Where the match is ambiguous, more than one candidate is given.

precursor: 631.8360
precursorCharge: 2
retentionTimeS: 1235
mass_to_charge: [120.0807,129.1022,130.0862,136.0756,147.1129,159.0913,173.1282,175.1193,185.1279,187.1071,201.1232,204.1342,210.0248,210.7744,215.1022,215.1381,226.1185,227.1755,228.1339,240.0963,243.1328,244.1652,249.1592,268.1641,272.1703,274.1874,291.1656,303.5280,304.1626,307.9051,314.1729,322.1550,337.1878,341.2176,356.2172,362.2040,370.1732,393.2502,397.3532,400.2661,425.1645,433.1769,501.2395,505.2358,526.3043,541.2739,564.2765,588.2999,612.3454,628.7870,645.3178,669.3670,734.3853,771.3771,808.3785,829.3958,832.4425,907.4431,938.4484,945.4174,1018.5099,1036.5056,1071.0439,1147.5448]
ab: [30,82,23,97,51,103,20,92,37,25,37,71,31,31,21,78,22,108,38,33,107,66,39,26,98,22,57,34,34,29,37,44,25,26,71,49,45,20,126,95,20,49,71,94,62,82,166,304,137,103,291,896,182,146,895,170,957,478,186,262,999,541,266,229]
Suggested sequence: IIEVYGPEASGK, probability 99%
Molecular formula: C57H91N13O19
Calculated mass: 1261.6554 Da
Error: +1.6 ppm
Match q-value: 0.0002
Identified fragments:
m/z 129.1022: y(1)-18
m/z 130.0862: y(1)-17
m/z 136.0756: imm(Y)
m/z 147.1129: y(1)
m/z 187.1071: y(2)-17
m/z 204.1342: y(2)
m/z 227.1755: b(2)
m/z 291.1656: y(3)
m/z 356.2172: b(3)
m/z 362.2040: y(4)
m/z 588.2999: y(6)
m/z 645.3178: y(7)
m/z 808.3785: y(8)
m/z 907.4431: y(9)
m/z 1036.5056: y(10)

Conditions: The sample under study is from Chlamydomonas reinhardtii. Conditions of this sample: material: cells, membrane-enriched pellet; treatment: UV-B; time: 16 h; medium: High Salt Medium. Enzyme used for proteolysis: trypsin. Instrument = Q Exactive HF.